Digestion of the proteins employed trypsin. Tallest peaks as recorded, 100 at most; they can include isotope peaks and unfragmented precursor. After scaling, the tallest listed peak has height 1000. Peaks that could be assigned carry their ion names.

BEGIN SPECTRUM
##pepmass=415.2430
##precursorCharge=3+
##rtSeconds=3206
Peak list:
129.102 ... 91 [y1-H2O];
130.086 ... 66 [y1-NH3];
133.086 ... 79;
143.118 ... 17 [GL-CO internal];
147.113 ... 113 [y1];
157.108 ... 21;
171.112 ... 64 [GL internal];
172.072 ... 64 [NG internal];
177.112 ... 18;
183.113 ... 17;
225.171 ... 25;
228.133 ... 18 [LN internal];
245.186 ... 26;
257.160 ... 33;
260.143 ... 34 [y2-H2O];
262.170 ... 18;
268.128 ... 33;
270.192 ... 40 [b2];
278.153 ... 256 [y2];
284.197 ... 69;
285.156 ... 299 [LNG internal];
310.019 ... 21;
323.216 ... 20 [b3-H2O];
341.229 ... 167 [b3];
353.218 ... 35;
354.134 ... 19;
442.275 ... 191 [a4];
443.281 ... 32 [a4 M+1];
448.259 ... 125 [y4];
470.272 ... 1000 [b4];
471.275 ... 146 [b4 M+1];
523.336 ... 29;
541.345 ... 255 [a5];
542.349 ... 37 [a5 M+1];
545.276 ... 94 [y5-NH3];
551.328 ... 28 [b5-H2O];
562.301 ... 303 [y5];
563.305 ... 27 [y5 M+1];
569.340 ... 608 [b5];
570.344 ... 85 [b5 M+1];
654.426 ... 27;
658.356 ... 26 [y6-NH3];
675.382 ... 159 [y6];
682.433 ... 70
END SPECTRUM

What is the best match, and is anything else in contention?
RIAEVLNGLMK (very high)

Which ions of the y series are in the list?
y1, y2, y4, y5 and y6.

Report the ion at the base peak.
m/z: 470.272 | Ion: b4 | Description: the first 4 residues (RIAE), charge 1+

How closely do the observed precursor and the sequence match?
Calculation gives m/z 415.2446, hence an error of -3.7 ppm.

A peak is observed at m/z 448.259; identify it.
The ion at m/z 448.259 is y4, corresponding to the last 4 residues (GLMK), charge 1+.